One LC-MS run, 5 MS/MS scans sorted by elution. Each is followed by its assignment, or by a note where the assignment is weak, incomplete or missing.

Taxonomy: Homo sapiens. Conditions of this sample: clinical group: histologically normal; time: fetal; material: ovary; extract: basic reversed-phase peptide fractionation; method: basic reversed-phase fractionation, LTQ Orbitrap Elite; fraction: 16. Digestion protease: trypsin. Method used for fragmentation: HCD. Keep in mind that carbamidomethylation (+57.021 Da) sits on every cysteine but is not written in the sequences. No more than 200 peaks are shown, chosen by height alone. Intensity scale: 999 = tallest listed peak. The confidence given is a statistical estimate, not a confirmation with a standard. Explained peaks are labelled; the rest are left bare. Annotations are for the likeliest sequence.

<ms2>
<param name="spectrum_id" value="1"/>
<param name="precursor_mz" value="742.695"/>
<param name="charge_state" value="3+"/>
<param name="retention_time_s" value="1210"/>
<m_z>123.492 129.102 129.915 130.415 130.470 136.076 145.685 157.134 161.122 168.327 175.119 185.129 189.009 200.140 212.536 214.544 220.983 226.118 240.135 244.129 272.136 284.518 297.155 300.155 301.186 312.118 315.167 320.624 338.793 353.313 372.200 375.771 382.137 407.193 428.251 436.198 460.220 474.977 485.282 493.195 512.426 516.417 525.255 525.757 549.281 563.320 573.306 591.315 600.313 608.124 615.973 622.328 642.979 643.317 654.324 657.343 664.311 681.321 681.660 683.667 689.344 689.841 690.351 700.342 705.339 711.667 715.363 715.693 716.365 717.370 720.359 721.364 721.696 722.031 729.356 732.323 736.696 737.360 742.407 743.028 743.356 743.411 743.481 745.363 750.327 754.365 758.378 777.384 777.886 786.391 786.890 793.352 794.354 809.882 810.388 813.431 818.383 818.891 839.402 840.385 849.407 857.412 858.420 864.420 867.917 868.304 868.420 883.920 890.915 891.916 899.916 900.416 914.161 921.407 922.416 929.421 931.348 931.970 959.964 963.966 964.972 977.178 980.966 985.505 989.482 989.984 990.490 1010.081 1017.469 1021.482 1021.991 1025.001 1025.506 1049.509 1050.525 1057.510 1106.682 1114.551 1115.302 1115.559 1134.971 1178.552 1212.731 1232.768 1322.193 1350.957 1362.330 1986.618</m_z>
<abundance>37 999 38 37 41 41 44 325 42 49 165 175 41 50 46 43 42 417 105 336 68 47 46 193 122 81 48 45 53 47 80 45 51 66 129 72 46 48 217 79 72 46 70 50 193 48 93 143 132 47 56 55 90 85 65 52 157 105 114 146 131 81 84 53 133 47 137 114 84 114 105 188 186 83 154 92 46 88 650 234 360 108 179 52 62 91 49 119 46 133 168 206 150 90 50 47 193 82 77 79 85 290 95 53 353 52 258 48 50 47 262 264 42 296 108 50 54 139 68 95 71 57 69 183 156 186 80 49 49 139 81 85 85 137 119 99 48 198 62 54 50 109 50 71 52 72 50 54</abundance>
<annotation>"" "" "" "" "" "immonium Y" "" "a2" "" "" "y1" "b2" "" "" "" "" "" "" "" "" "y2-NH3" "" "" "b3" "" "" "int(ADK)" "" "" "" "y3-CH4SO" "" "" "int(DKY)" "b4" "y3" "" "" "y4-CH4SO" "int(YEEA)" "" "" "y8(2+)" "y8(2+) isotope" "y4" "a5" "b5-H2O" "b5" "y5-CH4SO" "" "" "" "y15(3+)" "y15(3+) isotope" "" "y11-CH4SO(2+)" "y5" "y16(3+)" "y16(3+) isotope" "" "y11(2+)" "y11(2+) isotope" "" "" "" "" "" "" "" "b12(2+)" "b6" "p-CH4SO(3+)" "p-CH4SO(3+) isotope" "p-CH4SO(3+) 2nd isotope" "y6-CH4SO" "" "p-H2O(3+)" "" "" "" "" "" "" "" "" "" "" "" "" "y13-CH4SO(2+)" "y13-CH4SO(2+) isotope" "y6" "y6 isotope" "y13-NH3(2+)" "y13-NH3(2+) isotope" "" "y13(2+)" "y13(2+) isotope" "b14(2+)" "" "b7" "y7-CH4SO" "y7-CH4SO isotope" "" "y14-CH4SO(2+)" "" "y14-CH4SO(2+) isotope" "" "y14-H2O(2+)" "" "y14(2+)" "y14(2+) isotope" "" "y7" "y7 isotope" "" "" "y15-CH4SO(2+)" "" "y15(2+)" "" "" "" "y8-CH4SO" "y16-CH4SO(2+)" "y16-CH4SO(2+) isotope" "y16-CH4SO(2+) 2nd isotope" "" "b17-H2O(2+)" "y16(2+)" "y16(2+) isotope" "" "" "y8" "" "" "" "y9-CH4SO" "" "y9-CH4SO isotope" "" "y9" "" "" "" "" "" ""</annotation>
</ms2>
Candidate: LADKYEEAKEKQEDIM(+15.99)NR
Match confidence: 99%
Taxon: Homo sapiens

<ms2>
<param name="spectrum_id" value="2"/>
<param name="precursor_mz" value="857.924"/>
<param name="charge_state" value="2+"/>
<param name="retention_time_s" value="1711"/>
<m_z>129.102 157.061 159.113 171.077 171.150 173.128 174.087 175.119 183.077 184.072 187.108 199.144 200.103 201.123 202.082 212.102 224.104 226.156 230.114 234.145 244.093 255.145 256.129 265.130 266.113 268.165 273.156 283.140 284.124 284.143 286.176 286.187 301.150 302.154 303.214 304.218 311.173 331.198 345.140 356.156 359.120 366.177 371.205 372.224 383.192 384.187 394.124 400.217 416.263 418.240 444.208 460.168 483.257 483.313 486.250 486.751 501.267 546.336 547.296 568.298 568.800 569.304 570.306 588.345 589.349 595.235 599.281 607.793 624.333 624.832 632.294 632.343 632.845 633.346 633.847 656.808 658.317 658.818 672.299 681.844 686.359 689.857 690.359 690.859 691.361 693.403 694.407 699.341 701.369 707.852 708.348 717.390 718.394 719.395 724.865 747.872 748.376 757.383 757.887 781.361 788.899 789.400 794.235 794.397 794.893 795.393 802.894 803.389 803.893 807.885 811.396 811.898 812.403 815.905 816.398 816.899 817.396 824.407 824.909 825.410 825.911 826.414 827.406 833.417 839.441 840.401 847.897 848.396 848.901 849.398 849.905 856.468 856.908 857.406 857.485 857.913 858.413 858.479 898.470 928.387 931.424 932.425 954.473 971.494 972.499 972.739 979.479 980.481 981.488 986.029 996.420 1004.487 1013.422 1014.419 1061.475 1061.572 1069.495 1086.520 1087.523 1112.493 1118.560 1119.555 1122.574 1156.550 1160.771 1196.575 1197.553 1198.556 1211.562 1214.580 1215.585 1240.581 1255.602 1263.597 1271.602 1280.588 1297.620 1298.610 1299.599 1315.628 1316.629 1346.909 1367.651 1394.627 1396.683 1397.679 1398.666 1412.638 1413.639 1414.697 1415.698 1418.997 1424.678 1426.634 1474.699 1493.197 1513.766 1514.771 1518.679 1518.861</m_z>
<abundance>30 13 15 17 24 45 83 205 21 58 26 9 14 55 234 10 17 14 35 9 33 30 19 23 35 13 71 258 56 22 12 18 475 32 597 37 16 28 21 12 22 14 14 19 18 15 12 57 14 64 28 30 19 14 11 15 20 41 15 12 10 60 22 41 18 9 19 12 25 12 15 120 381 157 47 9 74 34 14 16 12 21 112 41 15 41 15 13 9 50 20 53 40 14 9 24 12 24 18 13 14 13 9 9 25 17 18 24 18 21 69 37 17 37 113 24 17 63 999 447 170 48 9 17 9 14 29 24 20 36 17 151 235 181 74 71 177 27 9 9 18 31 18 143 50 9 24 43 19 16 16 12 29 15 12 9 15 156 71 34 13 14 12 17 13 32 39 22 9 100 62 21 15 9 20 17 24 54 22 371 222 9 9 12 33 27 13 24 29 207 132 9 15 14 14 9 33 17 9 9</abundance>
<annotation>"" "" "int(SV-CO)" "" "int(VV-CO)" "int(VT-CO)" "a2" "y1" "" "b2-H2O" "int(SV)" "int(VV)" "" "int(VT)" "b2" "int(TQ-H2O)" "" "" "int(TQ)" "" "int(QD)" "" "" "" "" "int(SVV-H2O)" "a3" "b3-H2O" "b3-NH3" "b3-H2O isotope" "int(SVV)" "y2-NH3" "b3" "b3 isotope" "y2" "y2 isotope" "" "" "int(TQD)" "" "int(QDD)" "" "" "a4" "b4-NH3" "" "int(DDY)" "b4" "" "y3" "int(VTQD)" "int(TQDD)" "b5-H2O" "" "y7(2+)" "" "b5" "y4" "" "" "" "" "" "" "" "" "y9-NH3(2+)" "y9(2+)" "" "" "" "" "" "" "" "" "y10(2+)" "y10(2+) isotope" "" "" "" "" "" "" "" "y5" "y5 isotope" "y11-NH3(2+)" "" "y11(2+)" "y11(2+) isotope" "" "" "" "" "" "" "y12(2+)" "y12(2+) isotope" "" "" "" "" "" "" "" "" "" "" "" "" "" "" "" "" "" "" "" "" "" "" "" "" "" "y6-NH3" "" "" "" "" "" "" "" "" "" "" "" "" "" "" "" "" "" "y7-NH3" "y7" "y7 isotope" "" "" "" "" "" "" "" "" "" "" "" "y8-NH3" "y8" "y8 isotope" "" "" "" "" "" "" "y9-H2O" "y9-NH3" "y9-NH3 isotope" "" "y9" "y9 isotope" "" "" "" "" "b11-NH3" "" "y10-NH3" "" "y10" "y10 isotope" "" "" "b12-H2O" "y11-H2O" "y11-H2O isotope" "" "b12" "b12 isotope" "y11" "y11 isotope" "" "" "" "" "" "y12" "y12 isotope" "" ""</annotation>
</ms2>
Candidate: NSVVTQDDYFKDKR
Match confidence: 99%
Taxon: Homo sapiens

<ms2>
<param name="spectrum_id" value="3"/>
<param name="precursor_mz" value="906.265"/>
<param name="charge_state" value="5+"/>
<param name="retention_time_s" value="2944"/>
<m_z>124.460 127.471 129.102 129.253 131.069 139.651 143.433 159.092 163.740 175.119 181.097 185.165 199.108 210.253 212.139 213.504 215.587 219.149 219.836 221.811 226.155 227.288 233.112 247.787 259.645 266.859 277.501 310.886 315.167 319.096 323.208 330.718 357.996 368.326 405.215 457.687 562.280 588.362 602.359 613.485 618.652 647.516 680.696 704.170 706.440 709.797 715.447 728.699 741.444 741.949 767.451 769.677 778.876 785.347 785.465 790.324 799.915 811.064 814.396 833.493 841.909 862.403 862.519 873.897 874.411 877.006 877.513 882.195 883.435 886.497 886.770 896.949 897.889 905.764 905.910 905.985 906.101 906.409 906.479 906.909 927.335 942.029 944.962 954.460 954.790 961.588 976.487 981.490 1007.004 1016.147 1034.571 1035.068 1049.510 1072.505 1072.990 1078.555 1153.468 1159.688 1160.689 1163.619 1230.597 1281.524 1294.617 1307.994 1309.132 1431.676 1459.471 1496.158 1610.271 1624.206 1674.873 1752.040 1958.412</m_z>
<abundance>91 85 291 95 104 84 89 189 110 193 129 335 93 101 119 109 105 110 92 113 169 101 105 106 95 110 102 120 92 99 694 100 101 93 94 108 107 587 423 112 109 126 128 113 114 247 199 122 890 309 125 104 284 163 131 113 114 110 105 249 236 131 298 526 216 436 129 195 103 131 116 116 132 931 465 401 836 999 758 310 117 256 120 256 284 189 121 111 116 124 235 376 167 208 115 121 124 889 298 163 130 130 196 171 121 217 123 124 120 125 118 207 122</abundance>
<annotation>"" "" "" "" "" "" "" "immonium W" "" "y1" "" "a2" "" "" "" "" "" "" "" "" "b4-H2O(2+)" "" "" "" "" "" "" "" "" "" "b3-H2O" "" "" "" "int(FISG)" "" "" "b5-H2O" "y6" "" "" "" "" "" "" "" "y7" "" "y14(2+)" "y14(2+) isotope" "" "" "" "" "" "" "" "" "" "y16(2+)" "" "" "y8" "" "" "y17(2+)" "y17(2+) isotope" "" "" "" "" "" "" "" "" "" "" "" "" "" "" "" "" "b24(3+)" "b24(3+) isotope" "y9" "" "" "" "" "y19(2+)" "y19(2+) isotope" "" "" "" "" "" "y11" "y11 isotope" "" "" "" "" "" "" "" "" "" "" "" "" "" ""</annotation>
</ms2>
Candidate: IVQKHPHTGDTKEEKDKDDQEWESPSPPKPTVFISGVIAR isolated at M+1
Match confidence: 75%
Lower-ranked matches: IVQKHPHTGDTKEEKDKDDQ(+0.98)EWESPSPPKPTVFISGVIAR, 10%
Taxon: Homo sapiens

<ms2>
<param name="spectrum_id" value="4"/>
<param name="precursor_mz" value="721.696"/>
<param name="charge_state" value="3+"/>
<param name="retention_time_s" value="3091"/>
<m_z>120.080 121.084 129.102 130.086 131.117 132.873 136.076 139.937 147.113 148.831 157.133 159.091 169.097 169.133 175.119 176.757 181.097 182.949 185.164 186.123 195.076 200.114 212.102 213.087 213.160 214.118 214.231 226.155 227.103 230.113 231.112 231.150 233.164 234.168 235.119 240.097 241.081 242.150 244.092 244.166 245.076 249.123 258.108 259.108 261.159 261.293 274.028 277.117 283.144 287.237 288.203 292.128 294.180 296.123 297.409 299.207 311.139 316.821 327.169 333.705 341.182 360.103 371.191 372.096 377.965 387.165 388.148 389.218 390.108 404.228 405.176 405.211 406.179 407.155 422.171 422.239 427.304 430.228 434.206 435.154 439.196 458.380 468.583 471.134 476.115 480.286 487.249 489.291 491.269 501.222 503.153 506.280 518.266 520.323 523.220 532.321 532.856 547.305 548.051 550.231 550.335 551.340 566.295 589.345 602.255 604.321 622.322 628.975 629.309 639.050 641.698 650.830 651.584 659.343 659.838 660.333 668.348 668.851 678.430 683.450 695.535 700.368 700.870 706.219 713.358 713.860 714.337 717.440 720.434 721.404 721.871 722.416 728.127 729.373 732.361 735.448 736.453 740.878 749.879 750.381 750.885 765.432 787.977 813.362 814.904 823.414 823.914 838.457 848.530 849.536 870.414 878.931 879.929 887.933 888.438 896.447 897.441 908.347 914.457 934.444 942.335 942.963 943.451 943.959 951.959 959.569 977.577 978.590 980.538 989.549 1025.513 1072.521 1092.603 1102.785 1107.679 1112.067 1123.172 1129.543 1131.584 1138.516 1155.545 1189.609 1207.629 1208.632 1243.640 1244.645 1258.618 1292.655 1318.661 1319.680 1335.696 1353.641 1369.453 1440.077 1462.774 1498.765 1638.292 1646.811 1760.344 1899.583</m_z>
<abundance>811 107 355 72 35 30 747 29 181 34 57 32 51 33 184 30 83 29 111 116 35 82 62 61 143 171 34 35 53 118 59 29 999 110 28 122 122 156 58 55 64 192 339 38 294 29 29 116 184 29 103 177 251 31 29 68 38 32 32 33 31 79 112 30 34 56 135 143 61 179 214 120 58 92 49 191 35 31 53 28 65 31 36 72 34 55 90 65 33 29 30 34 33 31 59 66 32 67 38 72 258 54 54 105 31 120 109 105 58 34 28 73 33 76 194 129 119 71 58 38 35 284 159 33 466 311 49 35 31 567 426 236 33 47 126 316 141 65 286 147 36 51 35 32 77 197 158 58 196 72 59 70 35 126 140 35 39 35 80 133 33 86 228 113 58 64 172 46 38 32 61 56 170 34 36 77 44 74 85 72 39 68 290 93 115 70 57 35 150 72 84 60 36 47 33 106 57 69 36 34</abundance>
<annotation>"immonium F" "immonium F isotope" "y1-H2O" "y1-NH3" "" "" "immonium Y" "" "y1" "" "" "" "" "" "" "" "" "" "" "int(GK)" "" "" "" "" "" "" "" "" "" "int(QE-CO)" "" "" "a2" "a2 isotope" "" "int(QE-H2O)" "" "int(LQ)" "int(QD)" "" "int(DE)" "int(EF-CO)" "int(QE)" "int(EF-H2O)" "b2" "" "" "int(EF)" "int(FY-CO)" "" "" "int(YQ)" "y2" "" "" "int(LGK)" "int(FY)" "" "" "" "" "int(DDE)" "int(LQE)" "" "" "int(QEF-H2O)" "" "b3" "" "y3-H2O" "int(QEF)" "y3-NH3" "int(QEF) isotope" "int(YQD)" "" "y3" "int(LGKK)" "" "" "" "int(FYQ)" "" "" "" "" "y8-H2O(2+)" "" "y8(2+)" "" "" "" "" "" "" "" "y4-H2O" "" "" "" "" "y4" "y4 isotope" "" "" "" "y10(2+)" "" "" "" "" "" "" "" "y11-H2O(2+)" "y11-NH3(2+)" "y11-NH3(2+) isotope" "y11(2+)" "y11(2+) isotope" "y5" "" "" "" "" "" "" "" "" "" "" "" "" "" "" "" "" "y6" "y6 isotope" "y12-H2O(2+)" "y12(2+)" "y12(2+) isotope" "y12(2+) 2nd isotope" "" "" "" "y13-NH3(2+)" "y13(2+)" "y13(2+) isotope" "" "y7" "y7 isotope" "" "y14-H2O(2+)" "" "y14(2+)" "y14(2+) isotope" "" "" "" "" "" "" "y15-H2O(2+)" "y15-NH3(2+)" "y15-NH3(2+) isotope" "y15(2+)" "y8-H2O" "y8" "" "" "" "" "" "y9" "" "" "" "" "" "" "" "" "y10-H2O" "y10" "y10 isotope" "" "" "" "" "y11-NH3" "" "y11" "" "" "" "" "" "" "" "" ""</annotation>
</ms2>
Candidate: FLQEFYQDDELGKKQFK
Match confidence: 99%
Taxon: Homo sapiens

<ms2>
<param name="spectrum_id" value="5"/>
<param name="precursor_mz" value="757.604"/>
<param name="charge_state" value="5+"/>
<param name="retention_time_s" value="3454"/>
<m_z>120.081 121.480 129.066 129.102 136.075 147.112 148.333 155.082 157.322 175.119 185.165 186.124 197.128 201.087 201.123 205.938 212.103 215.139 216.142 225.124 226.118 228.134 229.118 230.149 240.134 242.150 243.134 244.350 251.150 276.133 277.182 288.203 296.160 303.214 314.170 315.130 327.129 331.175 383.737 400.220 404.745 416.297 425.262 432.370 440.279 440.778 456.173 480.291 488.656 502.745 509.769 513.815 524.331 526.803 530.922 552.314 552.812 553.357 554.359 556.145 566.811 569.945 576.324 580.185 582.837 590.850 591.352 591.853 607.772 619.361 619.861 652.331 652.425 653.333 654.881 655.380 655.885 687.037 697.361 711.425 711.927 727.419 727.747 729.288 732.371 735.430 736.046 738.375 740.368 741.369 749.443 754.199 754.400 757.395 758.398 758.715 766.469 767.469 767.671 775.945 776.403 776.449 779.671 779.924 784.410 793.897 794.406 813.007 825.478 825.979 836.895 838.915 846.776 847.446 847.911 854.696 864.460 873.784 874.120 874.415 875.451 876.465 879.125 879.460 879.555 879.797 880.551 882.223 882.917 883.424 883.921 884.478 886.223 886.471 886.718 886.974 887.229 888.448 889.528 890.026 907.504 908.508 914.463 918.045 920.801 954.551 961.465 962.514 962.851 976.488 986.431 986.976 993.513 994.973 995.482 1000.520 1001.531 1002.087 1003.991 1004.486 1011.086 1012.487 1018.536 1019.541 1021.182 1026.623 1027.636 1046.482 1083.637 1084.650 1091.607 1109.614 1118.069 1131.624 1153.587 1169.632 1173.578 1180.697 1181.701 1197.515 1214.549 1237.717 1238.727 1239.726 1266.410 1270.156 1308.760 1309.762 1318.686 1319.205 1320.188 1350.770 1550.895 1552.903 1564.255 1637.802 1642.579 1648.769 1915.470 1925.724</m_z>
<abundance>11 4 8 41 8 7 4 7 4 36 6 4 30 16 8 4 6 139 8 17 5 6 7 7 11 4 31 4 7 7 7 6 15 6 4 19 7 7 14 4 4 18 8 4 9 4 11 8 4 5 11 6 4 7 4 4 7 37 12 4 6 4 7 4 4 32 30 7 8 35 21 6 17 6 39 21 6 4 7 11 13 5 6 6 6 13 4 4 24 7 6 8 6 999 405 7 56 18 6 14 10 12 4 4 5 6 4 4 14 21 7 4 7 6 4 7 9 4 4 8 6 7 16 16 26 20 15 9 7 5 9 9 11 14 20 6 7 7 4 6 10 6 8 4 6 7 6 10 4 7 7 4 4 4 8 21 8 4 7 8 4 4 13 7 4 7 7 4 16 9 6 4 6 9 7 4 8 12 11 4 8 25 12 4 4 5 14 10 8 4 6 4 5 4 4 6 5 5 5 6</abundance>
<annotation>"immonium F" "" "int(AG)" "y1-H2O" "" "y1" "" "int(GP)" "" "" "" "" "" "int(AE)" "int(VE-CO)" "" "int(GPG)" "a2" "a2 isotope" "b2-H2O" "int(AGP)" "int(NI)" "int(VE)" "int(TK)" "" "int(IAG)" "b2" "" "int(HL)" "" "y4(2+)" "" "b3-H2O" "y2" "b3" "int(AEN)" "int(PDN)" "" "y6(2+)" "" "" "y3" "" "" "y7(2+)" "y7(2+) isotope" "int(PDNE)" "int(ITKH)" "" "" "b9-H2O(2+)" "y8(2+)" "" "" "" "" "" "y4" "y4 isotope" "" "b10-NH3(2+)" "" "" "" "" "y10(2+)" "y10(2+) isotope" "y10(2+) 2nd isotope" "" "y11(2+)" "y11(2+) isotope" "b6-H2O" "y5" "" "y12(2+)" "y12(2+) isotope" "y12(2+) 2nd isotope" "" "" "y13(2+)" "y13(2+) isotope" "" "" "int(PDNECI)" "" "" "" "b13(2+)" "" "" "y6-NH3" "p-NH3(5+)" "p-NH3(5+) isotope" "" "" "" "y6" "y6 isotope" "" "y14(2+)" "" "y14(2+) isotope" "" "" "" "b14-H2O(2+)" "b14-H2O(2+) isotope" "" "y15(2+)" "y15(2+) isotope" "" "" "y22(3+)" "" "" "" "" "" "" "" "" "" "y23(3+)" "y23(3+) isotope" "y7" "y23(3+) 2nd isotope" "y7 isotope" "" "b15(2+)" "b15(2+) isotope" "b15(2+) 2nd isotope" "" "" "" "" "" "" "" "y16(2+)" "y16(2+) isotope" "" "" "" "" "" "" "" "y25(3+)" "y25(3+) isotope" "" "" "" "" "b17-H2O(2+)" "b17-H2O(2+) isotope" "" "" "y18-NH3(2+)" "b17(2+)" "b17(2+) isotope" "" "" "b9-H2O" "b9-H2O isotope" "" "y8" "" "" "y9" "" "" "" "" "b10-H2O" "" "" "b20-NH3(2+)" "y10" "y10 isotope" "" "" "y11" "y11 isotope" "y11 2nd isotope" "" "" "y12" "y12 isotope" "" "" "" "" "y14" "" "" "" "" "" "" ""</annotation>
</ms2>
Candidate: EIAENITKHLPDNECIEKVEIAGPGFINVHLRK
Match confidence: 99%
Taxon: Homo sapiens